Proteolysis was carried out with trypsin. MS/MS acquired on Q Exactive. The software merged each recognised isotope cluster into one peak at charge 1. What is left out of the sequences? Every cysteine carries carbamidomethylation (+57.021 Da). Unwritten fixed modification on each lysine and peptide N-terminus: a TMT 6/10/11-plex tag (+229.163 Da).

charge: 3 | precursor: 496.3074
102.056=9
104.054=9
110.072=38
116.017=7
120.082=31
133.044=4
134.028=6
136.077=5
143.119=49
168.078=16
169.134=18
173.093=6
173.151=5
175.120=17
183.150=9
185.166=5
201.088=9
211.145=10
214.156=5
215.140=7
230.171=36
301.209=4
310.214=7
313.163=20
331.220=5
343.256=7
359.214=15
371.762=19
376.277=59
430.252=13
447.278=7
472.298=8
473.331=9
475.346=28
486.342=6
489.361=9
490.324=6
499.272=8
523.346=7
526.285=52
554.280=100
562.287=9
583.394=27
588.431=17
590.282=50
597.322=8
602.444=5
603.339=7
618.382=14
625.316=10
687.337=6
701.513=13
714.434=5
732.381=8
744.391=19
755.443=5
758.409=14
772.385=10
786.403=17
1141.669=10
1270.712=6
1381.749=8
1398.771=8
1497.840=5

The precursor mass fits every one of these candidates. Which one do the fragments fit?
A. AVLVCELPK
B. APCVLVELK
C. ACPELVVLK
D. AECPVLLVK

AECPVLLVK (D).

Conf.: 99%
What each peak is:
102.056,immonium E
133.044,immonium C(cam)
230.171,cleaved tag
301.209,b1
310.214,int. PVL
376.277,y1
430.252,b2
475.346,y2
562.287,a3
588.431,y3
590.282,b3
687.337,b4
701.513,y4
758.409,a5
786.403,b5